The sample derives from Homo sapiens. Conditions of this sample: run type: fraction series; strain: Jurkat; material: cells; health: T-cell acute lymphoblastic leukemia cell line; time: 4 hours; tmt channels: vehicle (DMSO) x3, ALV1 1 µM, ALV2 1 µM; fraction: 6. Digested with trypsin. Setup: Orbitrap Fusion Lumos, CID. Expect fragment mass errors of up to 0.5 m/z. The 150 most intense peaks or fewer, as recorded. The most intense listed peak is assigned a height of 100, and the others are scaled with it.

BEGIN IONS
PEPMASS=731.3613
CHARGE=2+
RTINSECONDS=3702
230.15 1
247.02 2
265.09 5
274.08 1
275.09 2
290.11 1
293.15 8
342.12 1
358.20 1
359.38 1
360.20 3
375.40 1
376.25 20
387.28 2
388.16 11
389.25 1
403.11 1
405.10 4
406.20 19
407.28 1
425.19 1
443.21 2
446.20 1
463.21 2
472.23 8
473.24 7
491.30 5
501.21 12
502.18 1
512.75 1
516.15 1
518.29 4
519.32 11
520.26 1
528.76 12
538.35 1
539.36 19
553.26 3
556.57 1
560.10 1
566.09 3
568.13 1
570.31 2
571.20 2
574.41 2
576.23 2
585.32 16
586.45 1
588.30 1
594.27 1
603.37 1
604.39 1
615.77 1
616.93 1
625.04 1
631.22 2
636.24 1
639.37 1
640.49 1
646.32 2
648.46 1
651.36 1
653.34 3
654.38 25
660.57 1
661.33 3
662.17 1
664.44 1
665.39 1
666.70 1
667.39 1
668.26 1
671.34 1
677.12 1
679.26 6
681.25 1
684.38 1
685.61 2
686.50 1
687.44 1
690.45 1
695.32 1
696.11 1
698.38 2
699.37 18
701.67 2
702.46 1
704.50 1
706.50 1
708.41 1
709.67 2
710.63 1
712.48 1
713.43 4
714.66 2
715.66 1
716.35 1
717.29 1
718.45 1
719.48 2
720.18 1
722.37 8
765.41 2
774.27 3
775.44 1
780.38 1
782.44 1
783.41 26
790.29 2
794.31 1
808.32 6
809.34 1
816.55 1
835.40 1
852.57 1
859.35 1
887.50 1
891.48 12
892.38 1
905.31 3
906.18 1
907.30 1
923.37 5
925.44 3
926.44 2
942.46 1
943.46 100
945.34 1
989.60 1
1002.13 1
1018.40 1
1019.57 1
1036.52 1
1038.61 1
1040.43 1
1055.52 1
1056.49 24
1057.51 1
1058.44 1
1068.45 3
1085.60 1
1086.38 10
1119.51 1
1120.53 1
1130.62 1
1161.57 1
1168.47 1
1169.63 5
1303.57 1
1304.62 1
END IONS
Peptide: EYLIC[Carbamidomethyl]EDYK[TMT6plex] (prob. 0.99)
Modifications: carbamidomethylation on C5 and a TMT 6/10/11-plex tag on K9
Theoretical neutral mass: 1460.7060 Da
Precursor mass error: +1.4 ppm
Explained intensity: 69%
Backbone bonds with an ion: 7 of 8
Protein match: Mitotic checkpoint serine/threonine-protein kinase BUB1 beta (BUB1B, O60566)
Annotation: 376.25 y1, 539.36 y2, 654.38 y3, 783.41 y4, 943.46 y5, 472.23 y5^2+, 1056.49 y6, 528.76 y6^2+, 1169.63 y7, 585.32 y7^2+, 293.15 b2, 406.20 b3, 519.32 b4, 679.26 b5, 808.32 b6, 923.37 b7, 1086.38 b8, 925.44 y5-H2O, 388.16 b3-H2O, 501.21 b4-H2O, 661.33 b5-H2O, 905.31 b7-H2O, 1068.45 b8-H2O, 265.09 a2, 491.30 a4, 722.37 prec-H2O^2+, 389.25 b3-H2O iso1, 407.28 b3 iso1, 502.18 b4-H2O iso1, 520.26 b4 iso1, 662.17 b5-H2O iso1, 809.34 b6 iso1, 906.18 b7-H2O iso1, 1057.51 y6 iso1